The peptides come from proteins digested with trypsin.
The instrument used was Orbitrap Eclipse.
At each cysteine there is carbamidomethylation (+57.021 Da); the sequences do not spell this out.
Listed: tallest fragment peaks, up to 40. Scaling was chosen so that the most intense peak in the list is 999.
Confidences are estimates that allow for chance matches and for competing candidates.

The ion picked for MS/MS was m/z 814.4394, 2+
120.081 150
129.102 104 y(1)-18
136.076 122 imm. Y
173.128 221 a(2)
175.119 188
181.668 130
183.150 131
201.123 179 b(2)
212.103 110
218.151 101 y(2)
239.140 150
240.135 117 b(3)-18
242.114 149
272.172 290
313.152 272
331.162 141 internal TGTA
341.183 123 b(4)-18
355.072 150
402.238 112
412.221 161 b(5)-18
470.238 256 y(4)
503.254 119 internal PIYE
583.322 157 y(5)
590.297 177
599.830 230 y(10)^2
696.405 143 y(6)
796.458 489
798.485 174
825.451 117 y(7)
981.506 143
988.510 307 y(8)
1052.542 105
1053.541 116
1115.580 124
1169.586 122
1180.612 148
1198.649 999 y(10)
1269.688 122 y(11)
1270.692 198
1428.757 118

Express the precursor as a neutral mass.
First m/z − 1.00728, then × 2: 1626.864 Da.

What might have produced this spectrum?
VTGTAPIYEILHDAK
ID confidence: 99%